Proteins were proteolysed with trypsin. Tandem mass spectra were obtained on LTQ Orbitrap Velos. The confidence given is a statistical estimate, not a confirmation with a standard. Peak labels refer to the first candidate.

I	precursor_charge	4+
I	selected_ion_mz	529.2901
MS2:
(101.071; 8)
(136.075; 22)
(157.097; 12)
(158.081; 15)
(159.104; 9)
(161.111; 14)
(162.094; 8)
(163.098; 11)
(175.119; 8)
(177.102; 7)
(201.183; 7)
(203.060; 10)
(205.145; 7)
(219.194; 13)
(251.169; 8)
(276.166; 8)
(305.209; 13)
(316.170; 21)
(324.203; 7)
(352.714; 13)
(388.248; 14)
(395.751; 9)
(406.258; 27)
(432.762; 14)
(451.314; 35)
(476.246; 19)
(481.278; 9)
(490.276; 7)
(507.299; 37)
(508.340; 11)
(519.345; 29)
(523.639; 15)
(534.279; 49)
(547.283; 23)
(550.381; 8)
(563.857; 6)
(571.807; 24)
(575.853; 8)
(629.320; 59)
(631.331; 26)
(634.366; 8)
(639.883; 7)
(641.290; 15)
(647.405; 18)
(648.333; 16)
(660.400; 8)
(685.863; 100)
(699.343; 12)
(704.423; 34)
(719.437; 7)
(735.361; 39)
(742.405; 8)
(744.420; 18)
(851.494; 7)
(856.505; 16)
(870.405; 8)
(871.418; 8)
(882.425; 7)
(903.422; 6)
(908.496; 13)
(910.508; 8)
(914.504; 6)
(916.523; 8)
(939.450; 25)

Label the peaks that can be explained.
y9 2+ (685.863); y8 2+ (629.320); b2 (534.279); y1 (451.314); b3 (631.331); y7 2+ (571.807); immonium Y (136.075); b4 (744.420); y5 2+ (432.762); whole tag (305.209); y10 2+ (742.405); y3-NH3 (719.437); y6 2+ (490.276)

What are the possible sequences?
- [iTRAQ8plex]-NDPILDYDGAREK[iTRAQ8plex] (secure, 99%)

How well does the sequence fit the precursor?
m/z calculated: 529.2889. Resulting error: +2.3 ppm.